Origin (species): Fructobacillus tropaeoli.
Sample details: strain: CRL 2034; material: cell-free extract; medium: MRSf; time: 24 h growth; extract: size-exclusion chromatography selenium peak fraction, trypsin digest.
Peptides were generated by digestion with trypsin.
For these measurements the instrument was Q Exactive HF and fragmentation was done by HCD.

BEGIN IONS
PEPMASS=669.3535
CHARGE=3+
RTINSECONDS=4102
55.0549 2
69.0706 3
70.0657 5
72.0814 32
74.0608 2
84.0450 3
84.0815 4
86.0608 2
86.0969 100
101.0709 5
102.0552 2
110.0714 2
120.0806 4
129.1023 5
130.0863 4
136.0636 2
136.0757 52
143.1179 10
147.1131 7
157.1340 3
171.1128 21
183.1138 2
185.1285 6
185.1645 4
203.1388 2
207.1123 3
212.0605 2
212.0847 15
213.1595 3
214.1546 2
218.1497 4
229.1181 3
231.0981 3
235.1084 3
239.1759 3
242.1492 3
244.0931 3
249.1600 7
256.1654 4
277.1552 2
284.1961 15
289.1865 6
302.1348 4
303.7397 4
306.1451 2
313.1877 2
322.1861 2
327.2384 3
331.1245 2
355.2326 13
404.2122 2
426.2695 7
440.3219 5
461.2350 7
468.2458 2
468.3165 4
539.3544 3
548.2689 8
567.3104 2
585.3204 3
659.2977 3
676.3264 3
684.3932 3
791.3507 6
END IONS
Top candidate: VALVTEALAAYIDQSGDAAK (almost certain, 99%)
Modified residues: none
Formula: C88H144N22O31
Monoisotopic mass: 2005.0368 Da
Precursor mass error: +0.9 ppm
Explained intensity: 78%
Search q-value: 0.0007
Measured neutral mass: 2005.039 Da
Order not shown by the fragments: V1-A2, V4-A7, L8-I12
Assignments: {"86.10": "imm(L/I)", "136.08": "imm(Y)", "72.08": "imm(V)", "171.11": "b2+", "284.20": "b3+", "143.12": "a2+", "548.27": "y6+", "147.11": "y1+", "249.16": "internal YI-CO", "461.24": "y5+", "185.13": "internal AL", "791.35": "y8+", "289.19": "y3+", "101.07": "imm(Q)", "129.10": "y1-H2O+", "302.13": "internal TEA", "185.16": "internal LV-CO", "130.09": "y1-NH3+", "218.15": "y2+", "256.17": "internal ALA", "84.08": "imm(K-NH3)", "244.09": "internal DQ", "676.33": "y7+", "157.13": "internal AL-CO", "84.05": "imm(E-H2O)", "231.10": "internal TE", "659.30": "y7-NH3+", "684.39": "b7+", "213.16": "internal LV", "207.11": "internal AY-CO", "229.12": "internal ID", "235.11": "internal AY", "74.06": "y1++", "277.16": "internal YI", "404.21": "y4+", "102.06": "imm(E)", "331.12": "internal DQS", "306.15": "internal AAY"}